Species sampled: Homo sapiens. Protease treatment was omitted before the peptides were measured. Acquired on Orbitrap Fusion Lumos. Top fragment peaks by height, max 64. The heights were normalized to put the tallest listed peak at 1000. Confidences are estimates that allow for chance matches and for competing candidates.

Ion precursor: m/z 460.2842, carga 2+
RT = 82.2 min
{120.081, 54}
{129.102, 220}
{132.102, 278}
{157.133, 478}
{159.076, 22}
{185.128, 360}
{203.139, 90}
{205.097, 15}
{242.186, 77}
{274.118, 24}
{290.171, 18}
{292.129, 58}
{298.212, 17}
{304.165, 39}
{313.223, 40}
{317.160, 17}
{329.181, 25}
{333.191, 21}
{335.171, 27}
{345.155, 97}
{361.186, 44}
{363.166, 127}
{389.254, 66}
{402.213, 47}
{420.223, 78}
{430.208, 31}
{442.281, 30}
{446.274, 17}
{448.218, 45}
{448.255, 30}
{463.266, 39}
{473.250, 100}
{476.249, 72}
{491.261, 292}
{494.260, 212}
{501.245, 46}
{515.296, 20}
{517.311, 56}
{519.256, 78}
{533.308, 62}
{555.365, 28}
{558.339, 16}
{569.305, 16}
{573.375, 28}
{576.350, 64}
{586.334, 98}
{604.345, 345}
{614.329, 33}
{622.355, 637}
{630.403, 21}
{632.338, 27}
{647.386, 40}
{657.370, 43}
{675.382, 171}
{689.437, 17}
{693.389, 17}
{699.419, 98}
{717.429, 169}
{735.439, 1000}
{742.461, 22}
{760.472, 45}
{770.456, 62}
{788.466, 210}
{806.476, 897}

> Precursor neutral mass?
918.554 Da, where the mass equals 2 times (m/z − 1.00728).

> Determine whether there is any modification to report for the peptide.
No reportable modification.

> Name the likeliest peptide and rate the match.
IAIKFGSAL
Est. probability: 99%

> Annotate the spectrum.
735.439 [y7] | 806.476 [y8] | 622.355 [y6] | 157.133 [a2] | 185.128 [b2] | 604.345 [y6-18] | 132.102 [y1] | 494.260 [y5] | 788.466 [b8] | 717.429 [b7] | 363.166 [FGSA internal] | 699.419 [b7-18] | 203.139 [y2] | 420.223 [KFGS internal] | 242.186 [IK internal] | 476.249 [y5-18] | 389.254 [IKF internal] | 770.456 [b8-18] | 292.129 [FGS internal] | 120.081 [imm(F)] | 760.472 [a8] | 313.223 [AIK internal] | 573.375 [b5] | 555.365 [b5-18] | 329.181 [y4-18] | 274.118 [FGS-18 internal] | 159.076 [SA internal] | 333.191 [KFG internal] | 290.171 [y3] | 298.212 [b3] | 689.437 [a7] | 446.274 [IKFG internal] | 205.097 [FG internal]